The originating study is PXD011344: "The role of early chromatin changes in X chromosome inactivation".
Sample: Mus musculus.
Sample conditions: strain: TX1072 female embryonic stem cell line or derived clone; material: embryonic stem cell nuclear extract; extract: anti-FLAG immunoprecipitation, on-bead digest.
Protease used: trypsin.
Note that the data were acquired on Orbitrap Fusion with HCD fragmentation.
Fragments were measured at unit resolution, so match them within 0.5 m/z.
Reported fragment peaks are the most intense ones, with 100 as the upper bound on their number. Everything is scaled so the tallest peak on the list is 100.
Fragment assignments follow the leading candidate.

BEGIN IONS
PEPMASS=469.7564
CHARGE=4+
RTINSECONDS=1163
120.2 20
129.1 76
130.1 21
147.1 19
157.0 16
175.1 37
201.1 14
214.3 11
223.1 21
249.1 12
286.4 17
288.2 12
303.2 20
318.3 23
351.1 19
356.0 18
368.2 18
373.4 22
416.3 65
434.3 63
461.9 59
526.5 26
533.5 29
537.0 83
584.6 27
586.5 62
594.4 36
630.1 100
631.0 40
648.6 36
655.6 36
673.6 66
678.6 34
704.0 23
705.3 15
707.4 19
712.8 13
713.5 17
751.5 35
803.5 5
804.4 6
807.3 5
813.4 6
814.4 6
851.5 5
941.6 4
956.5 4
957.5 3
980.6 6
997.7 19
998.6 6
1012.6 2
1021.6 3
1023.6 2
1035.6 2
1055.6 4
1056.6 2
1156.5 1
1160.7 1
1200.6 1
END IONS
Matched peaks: 175.1 = y(1); 303.2 = y(2); 416.3 = y(3); 537.0 = y(9)(2+); 586.5 = y(10)(2+); 630.1 = y(11)(2+); 673.6 = y(12)(2+); 434.3 = b(4); 705.3 = b(7); 804.4 = b(8); 851.5 = b(16)(2+); 157.0 = y(1)-18; 1055.6 = y(9)-17; 120.2 = F immonium; 1056.6 = y(9)-17 isotope
Assignment: KTGFPSSVDRVNTALQR
Match confidence: 0.99
Formula: C80H134N26O26 | Precursor mass error: +0.1 ppm | Intensity explained: 41% | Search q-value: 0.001 | Precursor neutral mass: 1874.996 Da